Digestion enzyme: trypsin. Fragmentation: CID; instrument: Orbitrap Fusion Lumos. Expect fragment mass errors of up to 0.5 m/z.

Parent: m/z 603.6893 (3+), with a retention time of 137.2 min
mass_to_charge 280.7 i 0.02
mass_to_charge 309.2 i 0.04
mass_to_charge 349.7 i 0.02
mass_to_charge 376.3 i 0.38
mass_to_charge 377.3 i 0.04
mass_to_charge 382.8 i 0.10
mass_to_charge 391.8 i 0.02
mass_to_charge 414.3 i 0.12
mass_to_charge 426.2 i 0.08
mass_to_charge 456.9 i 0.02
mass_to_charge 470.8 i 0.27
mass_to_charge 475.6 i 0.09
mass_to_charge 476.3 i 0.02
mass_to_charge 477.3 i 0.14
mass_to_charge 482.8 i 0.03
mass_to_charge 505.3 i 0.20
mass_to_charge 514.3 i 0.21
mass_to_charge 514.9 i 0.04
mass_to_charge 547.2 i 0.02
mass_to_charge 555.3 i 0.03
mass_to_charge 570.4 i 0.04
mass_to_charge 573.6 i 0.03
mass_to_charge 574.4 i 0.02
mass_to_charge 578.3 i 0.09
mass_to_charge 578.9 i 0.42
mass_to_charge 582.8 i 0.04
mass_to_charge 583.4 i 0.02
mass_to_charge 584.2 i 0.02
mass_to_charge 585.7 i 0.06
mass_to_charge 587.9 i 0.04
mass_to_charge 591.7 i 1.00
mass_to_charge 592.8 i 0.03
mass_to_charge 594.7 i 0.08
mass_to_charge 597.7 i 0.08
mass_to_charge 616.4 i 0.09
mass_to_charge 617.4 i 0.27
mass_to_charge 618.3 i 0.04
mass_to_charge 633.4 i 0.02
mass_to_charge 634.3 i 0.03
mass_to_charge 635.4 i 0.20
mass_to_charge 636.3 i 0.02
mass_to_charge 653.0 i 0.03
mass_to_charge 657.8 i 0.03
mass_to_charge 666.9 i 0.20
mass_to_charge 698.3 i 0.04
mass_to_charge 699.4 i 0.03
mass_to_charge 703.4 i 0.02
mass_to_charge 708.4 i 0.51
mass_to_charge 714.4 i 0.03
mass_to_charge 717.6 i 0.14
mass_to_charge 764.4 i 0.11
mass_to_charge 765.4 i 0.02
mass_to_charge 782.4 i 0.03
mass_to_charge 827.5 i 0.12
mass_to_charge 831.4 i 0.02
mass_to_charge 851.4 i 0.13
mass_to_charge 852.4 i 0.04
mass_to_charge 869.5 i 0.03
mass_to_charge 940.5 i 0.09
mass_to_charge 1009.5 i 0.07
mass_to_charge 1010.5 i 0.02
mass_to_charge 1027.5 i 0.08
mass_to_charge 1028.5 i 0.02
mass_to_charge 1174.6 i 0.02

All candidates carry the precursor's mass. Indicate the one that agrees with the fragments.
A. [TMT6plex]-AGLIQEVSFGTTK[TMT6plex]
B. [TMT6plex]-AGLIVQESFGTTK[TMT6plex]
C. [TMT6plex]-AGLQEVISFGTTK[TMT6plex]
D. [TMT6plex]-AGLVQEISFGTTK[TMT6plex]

[TMT6plex]-AGLVQEISFGTTK[TMT6plex], candidate D. Tally of matched b and y ions: 12 for A, 12 for B, 12 for C and 14 for D.

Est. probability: 0.99
Marked peaks: 376.3: y1, 477.3: y2, 578.3: y3, 635.4: y4, 782.4: y5, 391.8: y5 2+, 869.5: y6, 570.4: b4, 698.3: b5, 827.5: b6, 414.3: b6 2+, 940.5: b7, 470.8: b7 2+, 1027.5: b8, 514.3: b8 2+, 1174.6: b9, 587.9: b9 2+, 616.4: b10 2+, 666.9: b11 2+, 617.4: y4-H2O, 764.4: y5-H2O, 851.4: y6-H2O, 426.2: y6-H2O 2+, 482.8: y7-H2O 2+, 1009.5: b8-H2O, 505.3: b8-H2O 2+, 578.9: b9-H2O 2+, 657.8: b11-H2O 2+, 708.4: b12-H2O 2+, 717.6: b12 2+ or y11-H2O 2+, 377.3: y1 isotope, 618.3: y4-H2O isotope, 636.3: y4 isotope, 852.4: y6-H2O isotope, 1010.5: b8-H2O isotope, 1028.5: b8 isotope